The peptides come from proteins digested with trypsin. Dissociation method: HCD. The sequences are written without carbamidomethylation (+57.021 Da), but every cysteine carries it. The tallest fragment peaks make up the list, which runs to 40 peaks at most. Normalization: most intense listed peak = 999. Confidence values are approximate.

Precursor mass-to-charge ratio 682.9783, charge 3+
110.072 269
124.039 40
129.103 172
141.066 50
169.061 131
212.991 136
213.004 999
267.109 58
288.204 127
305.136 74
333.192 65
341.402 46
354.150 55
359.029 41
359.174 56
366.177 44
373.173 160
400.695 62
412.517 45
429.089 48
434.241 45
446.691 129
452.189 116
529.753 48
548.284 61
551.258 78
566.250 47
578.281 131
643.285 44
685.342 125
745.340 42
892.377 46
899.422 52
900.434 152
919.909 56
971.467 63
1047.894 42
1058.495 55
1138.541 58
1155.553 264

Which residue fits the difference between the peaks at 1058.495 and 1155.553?
The gap is 97.058, which matches proline (P), residue mass 97.053.

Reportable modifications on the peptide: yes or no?
The answer is yes: oxidation on M8.

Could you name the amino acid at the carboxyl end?
The residue is lysine (K).

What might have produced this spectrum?
GQHEVHGM(+15.99)PSANTHNTWK, 0.99

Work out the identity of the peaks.
110.072 = imm. H; 129.103 = y1-H2O+; 169.061 = b2-NH3+; 267.109 = int(HE); 305.136 = b3-H2O+; 333.192 = y2+; 366.177 = int(HEV); 373.173 = b7++; 434.241 = y3+; 446.691 = b8++; 452.189 = b4+; 529.753 = y9++; 548.284 = y4+; 551.258 = b5+; 578.281 = y10++; 643.285 = y11-NH3++; 685.342 = y5+; 745.340 = b7+; 892.377 = b8+; 900.434 = y7+; 971.467 = y8+; 1058.495 = y9+; 1155.553 = y10+

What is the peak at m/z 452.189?
m/z 452.189 represents b4+, namely the first 4 residues (GQHE), charge 1+.